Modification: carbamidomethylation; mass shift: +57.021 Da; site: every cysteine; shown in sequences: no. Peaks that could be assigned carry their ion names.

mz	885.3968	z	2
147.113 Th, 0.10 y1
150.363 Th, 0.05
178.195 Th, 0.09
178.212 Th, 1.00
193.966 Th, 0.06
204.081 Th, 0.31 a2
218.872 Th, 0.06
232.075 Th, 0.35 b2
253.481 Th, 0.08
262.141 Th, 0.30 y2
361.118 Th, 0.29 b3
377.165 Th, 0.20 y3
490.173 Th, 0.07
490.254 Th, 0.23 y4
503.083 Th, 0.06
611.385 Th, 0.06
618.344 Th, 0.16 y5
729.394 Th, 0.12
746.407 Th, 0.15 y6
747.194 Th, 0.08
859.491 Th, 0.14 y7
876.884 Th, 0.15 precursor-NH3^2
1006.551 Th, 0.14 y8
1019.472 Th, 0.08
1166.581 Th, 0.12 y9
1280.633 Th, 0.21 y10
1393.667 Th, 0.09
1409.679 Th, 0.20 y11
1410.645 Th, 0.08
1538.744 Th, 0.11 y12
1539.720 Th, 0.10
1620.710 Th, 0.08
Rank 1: CAEENCFIQKLDDK 99%
Calculated mass: 1768.7760 Da
Intensity explained: 59%
Measured neutral mass: 1768.779 Da
Stretches of unproven order: C1-A2

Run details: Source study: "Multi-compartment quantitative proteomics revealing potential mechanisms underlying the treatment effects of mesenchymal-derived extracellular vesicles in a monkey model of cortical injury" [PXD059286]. The sample was sourced from Macaca mulatta. The sample: material: depleted plasma; health: cortical injury of primary motor cortex; time: 14 days after injury (before second infusion). The enzyme used for digestion was trypsin. The instrument in this experiment was Orbitrap Fusion Lumos; ions were fragmented by HCD.